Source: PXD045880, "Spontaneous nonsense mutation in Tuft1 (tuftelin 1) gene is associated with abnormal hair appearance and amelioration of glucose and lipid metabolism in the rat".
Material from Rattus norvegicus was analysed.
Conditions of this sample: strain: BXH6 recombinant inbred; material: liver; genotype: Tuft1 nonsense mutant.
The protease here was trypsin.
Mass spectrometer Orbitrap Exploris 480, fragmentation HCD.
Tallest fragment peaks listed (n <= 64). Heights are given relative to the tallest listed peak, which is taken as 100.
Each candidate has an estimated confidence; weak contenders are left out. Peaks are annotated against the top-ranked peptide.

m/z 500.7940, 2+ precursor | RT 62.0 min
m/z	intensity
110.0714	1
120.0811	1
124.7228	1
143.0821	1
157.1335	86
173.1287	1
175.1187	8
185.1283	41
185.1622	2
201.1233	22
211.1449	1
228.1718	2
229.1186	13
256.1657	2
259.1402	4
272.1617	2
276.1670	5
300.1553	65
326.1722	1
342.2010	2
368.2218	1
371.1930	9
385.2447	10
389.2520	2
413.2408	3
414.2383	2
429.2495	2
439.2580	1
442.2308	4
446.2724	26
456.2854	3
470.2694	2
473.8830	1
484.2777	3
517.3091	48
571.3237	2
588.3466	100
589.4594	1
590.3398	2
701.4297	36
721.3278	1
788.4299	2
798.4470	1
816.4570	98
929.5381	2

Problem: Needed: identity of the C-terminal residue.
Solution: R, arginine.

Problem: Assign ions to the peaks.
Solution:
143.08 int. AA
157.13 a2
175.12 y1
185.13 b2
201.12 int. LD-CO
229.12 int. LD
256.17 int. IAA
259.14 y2-NH3
272.16 a3
276.17 y2
300.16 b3
342.20 int. LDI
371.19 int. DIAA
385.24 a4
389.25 y3
413.24 b4
429.25 y4-NH3
446.27 y4
484.28 b5
517.31 y5
571.32 y6-NH3
588.35 y6
701.43 y7
798.45 y8-H2O
816.46 y8
929.54 y9

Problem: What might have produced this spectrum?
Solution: ALDIAAGITR
How sure: very high